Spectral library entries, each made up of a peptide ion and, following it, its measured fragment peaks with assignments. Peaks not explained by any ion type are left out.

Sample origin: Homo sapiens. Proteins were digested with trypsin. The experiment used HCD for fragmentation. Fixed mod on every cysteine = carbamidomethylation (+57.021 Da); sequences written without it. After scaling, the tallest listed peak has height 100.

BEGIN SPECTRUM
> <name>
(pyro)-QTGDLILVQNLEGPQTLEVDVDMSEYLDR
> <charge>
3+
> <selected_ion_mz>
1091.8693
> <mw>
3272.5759
Mass & Intensity [%] & ion \\
175.12 & 15.8 & y1 \\
226.12 & 6.6 & int. PQ \\
228.13 & 5.1 & int. VQ \\
243.11 & 4.6 & int. QN \\
243.13 & 5.0 & int. LE \\
283.14 & 6.0 & int. GPQ \\
290.15 & 13.9 & y2 \\
339.17 & 3.7 & y5-H2O++ \\
356.19 & 3.6 & int. QNL \\
384.19 & 4.9 & int. GPQT \\
385.14 & 58.9 & b4 \\
403.23 & 11.1 & y3 \\
455.26 & 4.3 & int. LVQN \\
470.23 & 42.9 & a5 \\
485.24 & 4.9 & int. QNLE \\
498.22 & 100.0 & b5 \\
566.30 & 23.5 & y4 \\
583.31 & 21.5 & a6 \\
593.30 & 5.8 & b6-H2O \\
611.31 & 98.1 & b6 \\
695.34 & 9.4 & y5 \\
706.39 & 3.7 & b7-H2O \\
724.39 & 54.2 & b7 \\
782.37 & 25.6 & y6 \\
823.46 & 23.2 & b8 \\
913.41 & 24.5 & y7 \\
955.45 & 6.5 & y16++ \\
983.96 & 3.3 & y17++ \\
984.46 & 5.1 & y17++ iso1 \\
1028.44 & 50.7 & y8 \\
1065.56 & 6.0 & b10 \\
1127.51 & 21.7 & y9 \\
1178.64 & 11.6 & b11 \\
1242.53 & 53.0 & y10 \\
1323.64 & 3.3 & y23-NH3++ \\
1341.60 & 31.2 & y11 \\
1452.64 & 5.4 & y12-H2O \\
1470.65 & 36.0 & y12 \\
1583.72 & 12.3 & y13 \\
1684.78 & 6.7 & y14 \\
1909.89 & 4.2 & y16 \\
END SPECTRUM
Estimated confidence: near certain

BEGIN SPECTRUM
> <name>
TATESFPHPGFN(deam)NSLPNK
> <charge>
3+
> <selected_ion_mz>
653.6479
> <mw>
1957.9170
Mass & Intensity [%] & ion \\
110.07 & 13.9 & H immonium \\
120.08 & 5.6 & F immonium \\
129.10 & 11.9 & y1-H2O \\
130.09 & 5.3 & y1-NH3 \\
145.10 & 100.0 & a2 \\
147.11 & 4.5 & y1 \\
155.08 & 5.2 & b2-H2O \\
173.09 & 44.5 & b2 \\
203.10 & 15.9 & int. TE-CO \\
207.13 & 16.1 & int. PH-CO \\
212.10 & 24.8 & int. PN \\
213.09 & 11.7 & int. TE-H2O \\
231.10 & 16.8 & int. TE \\
235.12 & 44.9 & int. PH \\
244.13 & 5.7 & y2-NH3 \\
256.13 & 8.9 & b3-H2O \\
261.16 & 11.8 & y2 \\
274.14 & 4.3 & b3 \\
340.20 & 7.9 & y3-H2O \\
341.18 & 15.0 & y3-NH3 \\
358.21 & 75.0 & y3 \\
417.18 & 12.3 & int. PGFN(deam) \\
531.22 & 3.0 & int. PGFN(deam)N \\
544.77 & 16.9 & y10++ \\
661.83 & 11.3 & y12++ \\
672.37 & 13.1 & y6 \\
778.87 & 11.0 & y14++ \\
779.38 & 12.5 & y14++ iso1 \\
834.39 & 2.9 & y15-H2O++ \\
885.42 & 5.0 & y16-NH3++ \\
893.92 & 10.3 & y16++ \\
991.48 & 6.7 & y9 \\
1071.52 & 4.9 & y10-NH3 \\
1088.54 & 58.2 & y10 \\
1322.66 & 6.4 & y12 \\
END SPECTRUM
Estimated confidence: near certain